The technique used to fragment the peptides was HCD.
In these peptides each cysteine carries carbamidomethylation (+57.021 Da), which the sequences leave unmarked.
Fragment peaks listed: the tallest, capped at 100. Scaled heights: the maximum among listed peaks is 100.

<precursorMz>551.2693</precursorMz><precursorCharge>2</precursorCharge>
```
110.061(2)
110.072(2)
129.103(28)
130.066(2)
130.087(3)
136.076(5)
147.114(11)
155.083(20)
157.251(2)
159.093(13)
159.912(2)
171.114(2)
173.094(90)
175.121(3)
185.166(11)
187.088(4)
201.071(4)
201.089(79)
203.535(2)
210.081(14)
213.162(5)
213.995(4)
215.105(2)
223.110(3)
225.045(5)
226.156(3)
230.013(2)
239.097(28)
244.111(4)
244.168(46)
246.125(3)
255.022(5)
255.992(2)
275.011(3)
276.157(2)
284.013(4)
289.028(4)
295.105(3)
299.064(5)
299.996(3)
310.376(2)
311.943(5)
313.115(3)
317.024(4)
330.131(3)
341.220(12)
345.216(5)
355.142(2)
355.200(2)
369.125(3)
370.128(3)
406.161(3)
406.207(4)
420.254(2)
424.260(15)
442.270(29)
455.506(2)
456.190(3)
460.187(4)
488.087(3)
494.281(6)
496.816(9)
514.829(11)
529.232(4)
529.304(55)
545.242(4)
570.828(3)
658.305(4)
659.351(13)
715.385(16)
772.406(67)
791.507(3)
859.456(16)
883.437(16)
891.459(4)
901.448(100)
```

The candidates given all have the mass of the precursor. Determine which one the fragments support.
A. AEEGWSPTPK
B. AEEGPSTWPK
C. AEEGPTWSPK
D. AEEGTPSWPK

Result: A, AEEGWSPTPK.

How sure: 0.99
Assigned peaks:
  901.448 y8
  173.094 a2
  201.089 b2
  772.406 y7
  529.304 y5
  244.168 y2
  442.270 y4
  129.103 y1-H2O
  715.385 y6
  883.437 y8-H2O
  424.260 y4-H2O
  159.093 immonium W
  147.114 y1
  345.216 y3
  460.187 int EGWS
  244.111 int GW
  330.131 b3
  130.087 y1-NH3
  226.156 y2-H2O